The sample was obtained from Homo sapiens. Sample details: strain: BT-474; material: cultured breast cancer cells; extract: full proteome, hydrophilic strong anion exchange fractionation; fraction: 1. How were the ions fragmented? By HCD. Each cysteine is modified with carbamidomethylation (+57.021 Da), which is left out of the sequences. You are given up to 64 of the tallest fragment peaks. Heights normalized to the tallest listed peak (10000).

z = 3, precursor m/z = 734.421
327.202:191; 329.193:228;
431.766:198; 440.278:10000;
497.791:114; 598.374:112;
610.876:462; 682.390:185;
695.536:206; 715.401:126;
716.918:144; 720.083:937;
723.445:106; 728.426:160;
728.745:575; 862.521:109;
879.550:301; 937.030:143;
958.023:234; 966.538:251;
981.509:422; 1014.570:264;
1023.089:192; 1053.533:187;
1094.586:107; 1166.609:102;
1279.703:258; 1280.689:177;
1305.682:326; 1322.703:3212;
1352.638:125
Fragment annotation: 329.193 y3 +PGR; 598.374 y5 +LR; 879.550 y8 +PAI; 440.278 y8++; 497.791 y9++ +D; 610.876 y11++ +II; 716.918 y13++ +PD; 966.538 y18++; 1023.089 y19++ +I; 682.390 y19+++; 327.202 b3 +(+43.01)-IIG; 981.509 b9; 1094.586 b10 +I; 1322.703 b12 +ID; 937.030 b17++; 862.521 y8-NH3; 431.766 y8-NH3++; 958.023 y18-NH3++; 1014.570 y19-NH3++; 1305.682 b12-NH3; 728.745 precursor-NH3+++
Proposed sequence: (+43.01)-IIGATNRPDIIDPAILRPGR
Match probability: 0.99
Elemental formula: C96H165N31O28 | Share of listed intensity explained: 88% | Taxon: Homo sapiens | Order taken from the database: A4-R7, P8-D9, P13-I15, L16-R17, P18-R20